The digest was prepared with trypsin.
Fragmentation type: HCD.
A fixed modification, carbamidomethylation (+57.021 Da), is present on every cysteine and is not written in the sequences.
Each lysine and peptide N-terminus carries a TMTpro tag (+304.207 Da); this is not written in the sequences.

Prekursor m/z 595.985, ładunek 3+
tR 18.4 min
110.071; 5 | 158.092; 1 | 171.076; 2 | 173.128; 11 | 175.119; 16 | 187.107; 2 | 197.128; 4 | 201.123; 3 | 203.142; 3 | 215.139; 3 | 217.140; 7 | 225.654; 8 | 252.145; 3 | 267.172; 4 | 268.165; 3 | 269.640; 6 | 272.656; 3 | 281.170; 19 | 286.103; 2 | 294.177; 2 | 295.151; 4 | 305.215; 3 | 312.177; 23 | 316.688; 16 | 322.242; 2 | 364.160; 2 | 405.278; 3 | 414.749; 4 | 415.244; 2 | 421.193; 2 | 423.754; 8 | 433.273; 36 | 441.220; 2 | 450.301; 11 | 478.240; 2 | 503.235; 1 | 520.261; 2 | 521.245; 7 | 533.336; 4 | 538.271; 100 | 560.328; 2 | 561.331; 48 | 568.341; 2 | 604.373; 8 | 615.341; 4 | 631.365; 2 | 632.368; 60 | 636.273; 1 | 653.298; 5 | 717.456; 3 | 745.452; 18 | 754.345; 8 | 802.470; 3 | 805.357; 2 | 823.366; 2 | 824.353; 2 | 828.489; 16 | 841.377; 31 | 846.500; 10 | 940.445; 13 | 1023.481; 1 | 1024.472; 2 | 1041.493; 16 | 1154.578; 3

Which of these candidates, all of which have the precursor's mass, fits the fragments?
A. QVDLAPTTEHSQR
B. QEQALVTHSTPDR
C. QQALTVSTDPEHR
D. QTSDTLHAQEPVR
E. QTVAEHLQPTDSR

Candidate C. The counts of b and y ions that match are 3 for A, 2 for B, 18 for C, 2 for D and 2 for E.

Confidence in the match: 99%
Peak identities:
* 538.271 = y4
* 632.368 = b3
* 561.331 = b2
* 433.273 = b1
* 841.377 = y7
* 312.177 = y2
* 745.452 = b4
* 828.489 = b5-H2O
* 1041.493 = y9
* 175.119 = y1
* 940.445 = y8
* 173.128 = int. TV-CO
* 846.500 = b5
* 754.345 = y6
* 604.373 = a3
* 521.245 = y9++
* 269.640 = y4++
* 110.071 = imm(H)
* 653.298 = y5
* 295.151 = y2-NH3
* 533.336 = a2
* 197.128 = int. LT-H2O
* 615.341 = b3-NH3
* 215.139 = int. LT
* 305.215 = tag ion
* 405.278 = a1
* 1154.578 = y10
* 717.456 = a4
* 201.123 = int. TV
* 520.261 = y4-H2O
* 441.220 = y3
* 187.107 = int. VS
* 364.160 = int. PEH
* 823.366 = y7-H2O
* 421.193 = y7++
* 1024.472 = y9-NH3
* 824.353 = y7-NH3
* 1023.481 = y9-H2O
* 636.273 = y5-NH3
* 158.092 = y1-NH3